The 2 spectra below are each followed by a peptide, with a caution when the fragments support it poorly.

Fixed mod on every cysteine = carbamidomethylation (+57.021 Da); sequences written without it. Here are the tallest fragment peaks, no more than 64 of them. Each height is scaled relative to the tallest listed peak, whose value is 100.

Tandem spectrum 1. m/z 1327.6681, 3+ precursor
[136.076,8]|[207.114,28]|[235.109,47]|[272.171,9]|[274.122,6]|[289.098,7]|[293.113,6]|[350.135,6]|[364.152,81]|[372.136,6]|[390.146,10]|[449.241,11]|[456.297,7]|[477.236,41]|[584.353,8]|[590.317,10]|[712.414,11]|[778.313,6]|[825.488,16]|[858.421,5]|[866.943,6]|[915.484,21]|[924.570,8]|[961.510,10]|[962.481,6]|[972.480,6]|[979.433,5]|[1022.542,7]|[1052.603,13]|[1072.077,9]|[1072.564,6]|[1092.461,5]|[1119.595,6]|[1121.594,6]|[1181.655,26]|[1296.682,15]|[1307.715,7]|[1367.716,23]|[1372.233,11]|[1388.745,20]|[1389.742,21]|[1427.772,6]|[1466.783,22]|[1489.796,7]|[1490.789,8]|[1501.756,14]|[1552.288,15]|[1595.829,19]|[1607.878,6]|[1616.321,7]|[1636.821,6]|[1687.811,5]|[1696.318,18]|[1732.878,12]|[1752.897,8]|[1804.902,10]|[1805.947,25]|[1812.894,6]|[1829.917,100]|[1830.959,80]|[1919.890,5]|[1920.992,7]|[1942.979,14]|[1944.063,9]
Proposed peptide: AYEIICQTMQEN(+0.98)SGLVVTLPHEVADEQVLQQALRP
ID confidence: fair, 75%
Lower-ranked matches: AYEIICQTMQ(+0.98)ENSGLVVTLPHEVADEQVLQQALRP (speculative, 15%)
These differ only in where the modification sits.
Precursor neutral mass: 3979.982 Da
Ions assigned for the first candidate: immonium Y at 136.076, a2 at 207.114, b2 at 235.109, y2 at 272.171, int. IC at 274.122, int. CQ at 289.098, int. YE at 293.113, b3 at 364.152, int. CQT-H2O at 372.136, int. CQT at 390.146, a4 at 449.241, y4 at 456.297, b4 at 477.236, y5 at 584.353, b5 at 590.317, y6 at 712.414, y7 at 825.488, y15^2+ at 866.943, y16^2+ at 915.484, y8 at 924.570, y18^2+ at 1022.542, y9 at 1052.603, y19^2+ at 1072.077, y20^2+ at 1121.594, y10 at 1181.655, y11 at 1296.682, y24^2+ at 1307.715, y12 at 1367.716, y25^2+ at 1372.233, y13 at 1466.783, y27^2+ at 1501.756, y28^2+ at 1552.288, y14 at 1595.829, y29^2+ at 1616.321, y30-NH3^2+ at 1687.811, y30^2+ at 1696.318, y15 at 1732.878, y31^2+ at 1752.897, y16-NH3 at 1812.894, y16 at 1829.917, b17-H2O at 1919.890

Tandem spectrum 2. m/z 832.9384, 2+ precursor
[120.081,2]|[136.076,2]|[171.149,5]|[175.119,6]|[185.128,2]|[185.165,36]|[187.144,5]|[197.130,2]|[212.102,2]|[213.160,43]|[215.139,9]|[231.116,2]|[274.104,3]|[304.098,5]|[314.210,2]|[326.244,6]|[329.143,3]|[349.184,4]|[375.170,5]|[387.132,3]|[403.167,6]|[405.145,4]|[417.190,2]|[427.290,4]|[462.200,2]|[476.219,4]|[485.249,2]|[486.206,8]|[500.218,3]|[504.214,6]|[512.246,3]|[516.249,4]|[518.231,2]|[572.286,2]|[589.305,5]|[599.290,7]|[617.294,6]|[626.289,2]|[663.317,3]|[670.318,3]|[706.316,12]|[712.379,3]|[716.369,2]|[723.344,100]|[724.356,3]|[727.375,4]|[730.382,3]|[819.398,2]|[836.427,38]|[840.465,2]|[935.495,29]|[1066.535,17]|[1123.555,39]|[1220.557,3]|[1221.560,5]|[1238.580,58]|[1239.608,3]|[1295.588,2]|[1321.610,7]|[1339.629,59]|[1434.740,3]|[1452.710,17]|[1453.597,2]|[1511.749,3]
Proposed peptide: LVITN(+0.98)GMVIPNYSSR
ID confidence: firm, 99%
PTMs: deamidation on N5 | Molecular formula: C73H121N19O23S | Calculated monoisotopic mass: 1663.8603 Da | Error: +1.1 ppm | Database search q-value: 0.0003 | Precursor neutral mass: 1663.862 Da
Ions assigned: immonium Y at 136.076, y1 at 175.119, a2 at 185.165, int. IT-CO at 187.144, int. IT-H2O at 197.130, int. PN at 212.102, b2 at 213.160, int. IT at 215.139, int. MV at 231.116, int. TN(+0.98)G at 274.104, int. N(+0.98)GM at 304.098, int. VIT at 314.210, b3 at 326.244, y3 at 349.184, int. N(+0.98)GMV at 403.167, int. TN(+0.98)GM at 405.145, b4 at 427.290, int. PNYS at 462.200, y4 at 512.246, y5 at 626.289, y12^2+ at 670.318, y6-NH3 at 706.316, y6 at 723.344, b7 at 730.382, y7-NH3 at 819.398, y7 at 836.427, y8 at 935.495, y9 at 1066.535, y10 at 1123.555, y11-NH3 at 1221.560, y11 at 1238.580, y12-H2O at 1321.610, y12 at 1339.629, y13 at 1452.710

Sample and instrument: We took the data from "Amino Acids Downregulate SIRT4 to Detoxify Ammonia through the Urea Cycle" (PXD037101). The sample was prepared from Mus musculus. Protease for the digest: trypsin. Spectra from Orbitrap Fusion Lumos, fragmentation method HCD.